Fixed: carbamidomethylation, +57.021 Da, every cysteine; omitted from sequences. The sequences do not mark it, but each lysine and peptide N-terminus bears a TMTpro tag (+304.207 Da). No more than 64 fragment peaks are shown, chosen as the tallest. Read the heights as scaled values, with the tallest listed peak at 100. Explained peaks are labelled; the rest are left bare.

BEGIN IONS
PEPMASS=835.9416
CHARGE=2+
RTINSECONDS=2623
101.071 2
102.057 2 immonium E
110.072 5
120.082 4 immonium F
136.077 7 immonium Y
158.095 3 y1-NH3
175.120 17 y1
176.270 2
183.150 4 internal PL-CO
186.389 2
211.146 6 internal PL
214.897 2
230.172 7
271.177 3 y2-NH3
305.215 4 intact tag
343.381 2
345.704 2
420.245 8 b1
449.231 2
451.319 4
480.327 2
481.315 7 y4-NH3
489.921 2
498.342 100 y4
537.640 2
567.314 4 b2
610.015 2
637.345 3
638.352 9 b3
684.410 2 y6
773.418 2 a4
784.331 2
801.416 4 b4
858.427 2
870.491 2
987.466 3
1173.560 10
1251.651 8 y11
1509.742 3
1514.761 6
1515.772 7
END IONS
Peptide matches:
* DFAYGEADPLIR (almost certain, 99%)
Mods: only the fixed ones | Elemental formula: C70[13C]7H116N16[15N]2O23 | Calculated mass: 1669.8636 Da | Precursor error: +3.0 ppm | Bond coverage: 7 of 11 | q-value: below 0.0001 | Protein: Tubulin--tyrosine ligase-like protein 12 (Ttll12, Q3UDE2) | Order not shown by the fragments: G5-E6, A7-D8, P9-I11

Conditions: The sample derives from Mus musculus. Recorded for this sample: material: medial prefrontal cortex. Proteolysis was carried out with trypsin. Tandem mass spectra were obtained on Orbitrap Fusion Lumos.